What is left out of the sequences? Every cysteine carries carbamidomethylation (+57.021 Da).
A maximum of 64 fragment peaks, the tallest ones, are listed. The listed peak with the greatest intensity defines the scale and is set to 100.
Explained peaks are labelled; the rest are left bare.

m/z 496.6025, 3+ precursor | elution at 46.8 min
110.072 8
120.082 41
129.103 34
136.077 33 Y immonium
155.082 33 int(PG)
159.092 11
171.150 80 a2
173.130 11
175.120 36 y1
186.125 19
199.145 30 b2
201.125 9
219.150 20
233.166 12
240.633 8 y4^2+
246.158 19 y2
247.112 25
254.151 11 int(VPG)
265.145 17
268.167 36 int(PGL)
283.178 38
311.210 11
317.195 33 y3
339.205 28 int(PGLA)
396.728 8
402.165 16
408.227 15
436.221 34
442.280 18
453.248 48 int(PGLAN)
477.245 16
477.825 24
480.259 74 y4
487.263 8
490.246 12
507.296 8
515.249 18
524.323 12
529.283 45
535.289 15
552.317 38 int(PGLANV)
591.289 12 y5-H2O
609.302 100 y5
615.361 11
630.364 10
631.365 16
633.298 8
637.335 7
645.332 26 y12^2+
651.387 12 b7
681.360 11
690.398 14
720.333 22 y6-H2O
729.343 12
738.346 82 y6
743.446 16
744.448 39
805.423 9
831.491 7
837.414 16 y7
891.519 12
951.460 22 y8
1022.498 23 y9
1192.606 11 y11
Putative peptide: VVPGLANVEEYAAR - 99%
Elemental formula: C66H106N18O21
Mass error: +5.2 ppm
Intensity explained: 55%
Cleavages seen: 11 of 13
Protein: Kelch-like protein 10 (KLHL10, Q6JEL2)
Neutral mass: 1486.786 Da

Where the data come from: Organism of origin: Homo sapiens. Fragmentation: HCD.